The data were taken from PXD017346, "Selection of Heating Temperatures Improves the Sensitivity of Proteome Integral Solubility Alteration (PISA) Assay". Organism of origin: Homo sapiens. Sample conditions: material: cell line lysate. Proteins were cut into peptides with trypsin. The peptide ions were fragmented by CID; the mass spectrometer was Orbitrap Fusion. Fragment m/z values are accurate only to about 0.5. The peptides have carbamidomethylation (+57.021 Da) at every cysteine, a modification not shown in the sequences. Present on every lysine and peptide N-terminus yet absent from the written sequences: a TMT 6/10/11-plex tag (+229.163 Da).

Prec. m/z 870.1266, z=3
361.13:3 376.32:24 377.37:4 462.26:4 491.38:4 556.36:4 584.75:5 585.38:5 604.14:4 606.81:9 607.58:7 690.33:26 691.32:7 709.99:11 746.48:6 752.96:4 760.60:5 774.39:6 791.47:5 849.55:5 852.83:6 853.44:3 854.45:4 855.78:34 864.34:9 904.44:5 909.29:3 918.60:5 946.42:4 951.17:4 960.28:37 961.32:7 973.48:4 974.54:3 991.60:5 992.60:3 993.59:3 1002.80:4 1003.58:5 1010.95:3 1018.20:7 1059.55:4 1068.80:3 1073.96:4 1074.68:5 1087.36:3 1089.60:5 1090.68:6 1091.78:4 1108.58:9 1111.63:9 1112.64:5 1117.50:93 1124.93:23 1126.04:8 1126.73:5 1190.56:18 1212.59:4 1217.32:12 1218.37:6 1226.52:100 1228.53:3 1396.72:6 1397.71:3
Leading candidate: none found